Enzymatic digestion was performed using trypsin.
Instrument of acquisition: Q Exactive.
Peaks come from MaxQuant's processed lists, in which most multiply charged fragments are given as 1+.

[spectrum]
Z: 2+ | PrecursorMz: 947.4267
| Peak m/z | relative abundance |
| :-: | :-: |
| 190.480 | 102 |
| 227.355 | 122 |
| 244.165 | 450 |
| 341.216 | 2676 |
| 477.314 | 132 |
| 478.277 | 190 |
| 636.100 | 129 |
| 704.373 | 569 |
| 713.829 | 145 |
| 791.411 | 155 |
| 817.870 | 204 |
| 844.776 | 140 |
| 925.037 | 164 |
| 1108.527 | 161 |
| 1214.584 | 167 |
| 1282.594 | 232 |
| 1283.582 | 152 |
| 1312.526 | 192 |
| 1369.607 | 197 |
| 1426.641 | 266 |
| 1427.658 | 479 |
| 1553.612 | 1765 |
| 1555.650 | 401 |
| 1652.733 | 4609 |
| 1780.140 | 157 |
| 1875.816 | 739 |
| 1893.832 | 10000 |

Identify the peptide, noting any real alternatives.
GPSPEGSSSTESSPEHPPK
How sure: near certain, 99%

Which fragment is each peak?
244.165 y2 | 341.216 y3 | 478.277 y4 | 704.373 y6 | 713.829 y14^2+ | 791.411 y7 | 817.870 y16-18^2+ | 1108.527 y10 | 1282.594 y12 | 1369.607 y13 | 1426.641 y14 | 1553.612 b16 | 1652.733 y16